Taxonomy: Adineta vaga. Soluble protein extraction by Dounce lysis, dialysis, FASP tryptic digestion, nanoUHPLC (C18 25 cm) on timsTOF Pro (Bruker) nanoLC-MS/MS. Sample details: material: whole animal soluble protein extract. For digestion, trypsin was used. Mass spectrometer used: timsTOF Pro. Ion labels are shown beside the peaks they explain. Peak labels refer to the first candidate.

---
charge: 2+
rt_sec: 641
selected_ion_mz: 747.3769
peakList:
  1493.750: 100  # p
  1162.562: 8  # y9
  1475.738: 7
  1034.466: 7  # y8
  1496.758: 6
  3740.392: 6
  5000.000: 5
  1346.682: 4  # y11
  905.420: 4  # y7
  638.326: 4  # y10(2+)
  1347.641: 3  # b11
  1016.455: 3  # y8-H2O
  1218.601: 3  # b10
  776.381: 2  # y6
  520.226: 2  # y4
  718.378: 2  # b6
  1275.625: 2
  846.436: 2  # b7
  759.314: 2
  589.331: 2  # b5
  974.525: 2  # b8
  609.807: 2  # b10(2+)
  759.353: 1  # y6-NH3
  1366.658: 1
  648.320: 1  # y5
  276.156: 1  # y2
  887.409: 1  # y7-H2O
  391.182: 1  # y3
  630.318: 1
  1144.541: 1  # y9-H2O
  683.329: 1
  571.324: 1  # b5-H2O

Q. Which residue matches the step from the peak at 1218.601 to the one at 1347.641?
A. Delta = 129.040; match: glutamate (E) (residue mass 129.043).

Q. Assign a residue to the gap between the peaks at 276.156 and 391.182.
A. Gap: 115.026 | Match: aspartate (D) | Residue mass: 115.027

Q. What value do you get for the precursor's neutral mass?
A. Applying (m/z − 1.00728) × 2 yields 1492.739 Da.

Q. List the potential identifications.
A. FALKEEQKEDEK, probability 99%

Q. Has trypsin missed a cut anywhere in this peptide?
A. The number of missed sites is 2: after K4 and K8.

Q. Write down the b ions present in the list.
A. b5, b6, b7, b8, b10 and b11.

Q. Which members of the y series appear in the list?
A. y2, y3, y4, y5, y6, y7, y8, y9, y10 and y11.